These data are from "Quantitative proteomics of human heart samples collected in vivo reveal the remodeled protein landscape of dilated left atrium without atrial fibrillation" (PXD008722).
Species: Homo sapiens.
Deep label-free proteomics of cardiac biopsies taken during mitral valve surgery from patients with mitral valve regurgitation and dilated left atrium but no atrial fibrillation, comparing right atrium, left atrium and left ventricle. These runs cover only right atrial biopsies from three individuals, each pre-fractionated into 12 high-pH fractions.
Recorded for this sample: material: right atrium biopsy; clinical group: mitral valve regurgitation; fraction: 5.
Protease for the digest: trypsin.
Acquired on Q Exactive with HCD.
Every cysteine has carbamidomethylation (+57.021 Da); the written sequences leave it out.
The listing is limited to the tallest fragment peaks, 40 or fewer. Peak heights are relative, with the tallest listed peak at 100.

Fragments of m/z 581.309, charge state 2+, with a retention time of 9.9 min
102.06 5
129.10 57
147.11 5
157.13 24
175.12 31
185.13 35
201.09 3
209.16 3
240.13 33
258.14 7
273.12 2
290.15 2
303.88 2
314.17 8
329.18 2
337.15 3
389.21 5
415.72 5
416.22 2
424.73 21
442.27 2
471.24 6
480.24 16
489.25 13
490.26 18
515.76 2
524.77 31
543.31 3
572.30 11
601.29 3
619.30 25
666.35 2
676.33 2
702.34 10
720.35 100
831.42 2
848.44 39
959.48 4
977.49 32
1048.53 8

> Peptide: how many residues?
10 residues.

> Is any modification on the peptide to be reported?
No, there is none to report.

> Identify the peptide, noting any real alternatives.
LAEKTETVDR
Match confidence: 0.99

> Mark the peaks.
  175.12 y1
  290.15 y2
  389.21 y3
  490.26 y4
  619.30 y5
  720.35 y6
  848.44 y7
  424.73 y7++
  977.49 y8
  489.25 y8++
  1048.53 y9
  524.77 y9++
  185.13 b2
  314.17 b3
  442.27 b4
  543.31 b5
  273.12 y2-NH3
  601.29 y5-H2O
  702.34 y6-H2O
  831.42 y7-NH3
  415.72 y7-H2O++
  416.22 y7-NH3++
  959.48 y8-H2O
  480.24 y8-H2O++
  515.76 y9-H2O++
  157.13 a2
  572.30 parent-H2O++
  201.09 int AE
  240.13 int EK-H2O
  258.14 int EK
  329.18 int AEK
  102.06 immonium E